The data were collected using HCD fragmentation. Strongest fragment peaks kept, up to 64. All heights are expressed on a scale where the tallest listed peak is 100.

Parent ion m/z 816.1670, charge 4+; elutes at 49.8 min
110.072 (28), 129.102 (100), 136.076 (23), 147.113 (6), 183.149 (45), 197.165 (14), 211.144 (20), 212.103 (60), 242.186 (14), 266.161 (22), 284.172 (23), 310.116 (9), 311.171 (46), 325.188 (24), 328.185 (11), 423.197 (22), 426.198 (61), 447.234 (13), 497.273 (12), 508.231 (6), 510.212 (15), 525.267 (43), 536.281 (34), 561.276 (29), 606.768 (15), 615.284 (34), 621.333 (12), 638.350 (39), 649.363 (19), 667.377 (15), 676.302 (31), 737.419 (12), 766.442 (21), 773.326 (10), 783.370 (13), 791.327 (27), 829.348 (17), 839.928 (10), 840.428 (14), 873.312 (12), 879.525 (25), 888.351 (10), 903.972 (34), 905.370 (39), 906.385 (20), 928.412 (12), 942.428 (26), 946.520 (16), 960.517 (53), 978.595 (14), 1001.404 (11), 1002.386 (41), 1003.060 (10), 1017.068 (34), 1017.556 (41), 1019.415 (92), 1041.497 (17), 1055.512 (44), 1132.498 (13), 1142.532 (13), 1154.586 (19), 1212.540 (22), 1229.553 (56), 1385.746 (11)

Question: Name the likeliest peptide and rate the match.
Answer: KIPNVDVLVGYADIHGDLLPINNDDNYHK [0.99]

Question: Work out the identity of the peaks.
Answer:
m/z 147.113: y(1)
m/z 284.172: y(2)
m/z 447.234: y(3)
m/z 561.276: y(4)
m/z 676.302: y(5)
m/z 791.327: y(6)
m/z 905.370: y(7)
m/z 1019.415: y(8)
m/z 510.212: y(8)++
m/z 1132.498: y(9)
m/z 1229.553: y(10)
m/z 615.284: y(10)++
m/z 1142.532: y(20)++
m/z 242.186: b(2)
m/z 667.377: b(6)
m/z 766.442: b(7)
m/z 879.525: b(8)
m/z 978.595: b(9)
m/z 903.972: b(17)++
m/z 960.517: b(18)++
m/z 129.102: y(1)-H2O
m/z 266.161: y(2)-H2O
m/z 773.326: y(6)-H2O
m/z 888.351: y(7)-NH3
m/z 1001.404: y(8)-H2O
m/z 1002.386: y(8)-NH3
m/z 606.768: y(10)-NH3++
m/z 649.363: b(6)-H2O
m/z 325.188: b(6)-H2O++
m/z 183.149: internal IP-CO
m/z 211.144: internal IP
m/z 212.103: internal PN
m/z 310.116: internal HGD
m/z 311.171: internal PNV
m/z 328.185: internal DVL
m/z 423.197: internal DIHG
m/z 426.198: internal PNVD
m/z 525.267: internal PNVDV
m/z 638.350: internal PNVDVL
m/z 110.072: imm(H)
m/z 136.076: imm(Y)

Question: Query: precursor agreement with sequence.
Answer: The calculated m/z is 816.1689, so the error is -2.4 ppm.

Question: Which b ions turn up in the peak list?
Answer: b2, b6, b7, b8, b9, b17 and b18.